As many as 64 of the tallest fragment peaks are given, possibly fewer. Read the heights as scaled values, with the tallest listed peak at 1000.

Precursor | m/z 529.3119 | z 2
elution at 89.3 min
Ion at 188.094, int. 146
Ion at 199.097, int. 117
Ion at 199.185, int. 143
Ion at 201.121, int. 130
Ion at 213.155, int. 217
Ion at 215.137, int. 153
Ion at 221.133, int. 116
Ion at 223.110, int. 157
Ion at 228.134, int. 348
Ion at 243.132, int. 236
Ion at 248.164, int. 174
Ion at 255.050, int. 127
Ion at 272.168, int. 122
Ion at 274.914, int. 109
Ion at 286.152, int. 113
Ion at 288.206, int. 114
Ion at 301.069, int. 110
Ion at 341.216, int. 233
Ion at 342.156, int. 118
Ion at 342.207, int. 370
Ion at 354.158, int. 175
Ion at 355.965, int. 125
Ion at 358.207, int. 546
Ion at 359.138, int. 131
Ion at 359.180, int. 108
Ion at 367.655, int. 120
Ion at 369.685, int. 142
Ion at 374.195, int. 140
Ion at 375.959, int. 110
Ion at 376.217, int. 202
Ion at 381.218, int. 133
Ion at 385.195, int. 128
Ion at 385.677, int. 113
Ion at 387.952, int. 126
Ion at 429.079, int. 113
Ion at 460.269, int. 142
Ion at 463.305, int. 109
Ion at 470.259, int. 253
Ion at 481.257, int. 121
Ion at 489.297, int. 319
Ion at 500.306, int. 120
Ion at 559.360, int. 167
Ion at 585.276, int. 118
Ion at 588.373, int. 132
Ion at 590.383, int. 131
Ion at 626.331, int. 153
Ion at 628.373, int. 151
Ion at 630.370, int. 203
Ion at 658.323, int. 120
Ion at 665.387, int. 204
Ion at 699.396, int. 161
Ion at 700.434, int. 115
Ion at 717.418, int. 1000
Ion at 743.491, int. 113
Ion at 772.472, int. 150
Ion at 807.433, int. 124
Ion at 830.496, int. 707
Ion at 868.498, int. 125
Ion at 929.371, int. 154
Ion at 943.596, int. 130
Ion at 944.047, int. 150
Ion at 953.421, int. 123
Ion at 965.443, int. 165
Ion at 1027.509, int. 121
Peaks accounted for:
* 248.164 = y2
* 376.217 = y3
* 489.297 = y4
* 588.373 = y5
* 717.418 = y6
* 830.496 = y7
* 943.596 = y8
* 228.134 = b2
* 341.216 = b3
* 470.259 = b4
* 358.207 = y3-H2O
* 699.396 = y6-H2O
Likeliest peptide: [+43.0058]-AILEVLQTK
Probability correct: 0.90
Modifications: carbamylation on the N-terminus; Elemental formula: C47H84N12O15; Monoisotopic mass: 1056.6179 Da; Mass error: -8.2 ppm; Cleavages seen: 7 of 8; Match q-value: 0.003; Protein: Triokinase/FMN cyclase (Tkfc, Q4KLZ6); Residues: 568-576; Taxon: Rattus norvegicus; Measured neutral mass: 1056.609 Da; Order not fixed by the main ion series: T8-K9

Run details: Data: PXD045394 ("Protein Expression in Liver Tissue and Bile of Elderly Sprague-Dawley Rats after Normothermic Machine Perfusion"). Source species: Rattus norvegicus. The sample: strain: Sprague-Dawley; material: liver tissue. The digest was prepared with trypsin. Instrument for these spectra: impact II.